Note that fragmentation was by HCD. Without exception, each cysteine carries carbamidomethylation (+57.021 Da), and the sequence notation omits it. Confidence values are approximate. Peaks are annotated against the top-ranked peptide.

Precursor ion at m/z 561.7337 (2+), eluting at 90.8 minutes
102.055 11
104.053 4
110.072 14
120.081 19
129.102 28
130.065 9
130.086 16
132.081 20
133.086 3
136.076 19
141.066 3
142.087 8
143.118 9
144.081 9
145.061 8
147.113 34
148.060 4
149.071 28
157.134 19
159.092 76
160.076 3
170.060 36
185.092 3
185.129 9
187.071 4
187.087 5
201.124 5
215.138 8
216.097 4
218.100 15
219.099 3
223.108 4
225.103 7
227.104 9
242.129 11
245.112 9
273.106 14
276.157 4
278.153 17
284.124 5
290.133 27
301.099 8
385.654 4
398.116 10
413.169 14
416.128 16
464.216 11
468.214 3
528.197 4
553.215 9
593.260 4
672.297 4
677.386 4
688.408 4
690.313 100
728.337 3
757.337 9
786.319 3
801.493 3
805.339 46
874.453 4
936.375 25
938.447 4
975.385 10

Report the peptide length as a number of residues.
Residues: 9.

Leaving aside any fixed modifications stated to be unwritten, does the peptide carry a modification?
No, none to report.

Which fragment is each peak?
y1 147.113
y2 278.153
y4 464.216
y5 593.260
y6 690.313
y7 805.339
y8 936.375
y1-H2O 129.102
y1-NH3 130.086
y6-H2O 672.297
a2 290.133
p-NH3^2 553.215
int EG 187.071
int PE 227.104
int PEG 284.124
int PEGE 413.169
imm(E) 102.055
imm(M) 104.053
imm(W) 159.092

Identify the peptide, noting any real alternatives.
#1 WMDPEGEMK	very high, 99%

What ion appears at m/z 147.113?
The peak at m/z 147.113 is assigned to y1, which represents the last residue (K), charge 1+.

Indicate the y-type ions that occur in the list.
y1, y2, y4, y5, y6, y7 and y8.

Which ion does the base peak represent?
At m/z 690.313: y6, corresponding to the last 6 residues (PEGEMK), charge 1+.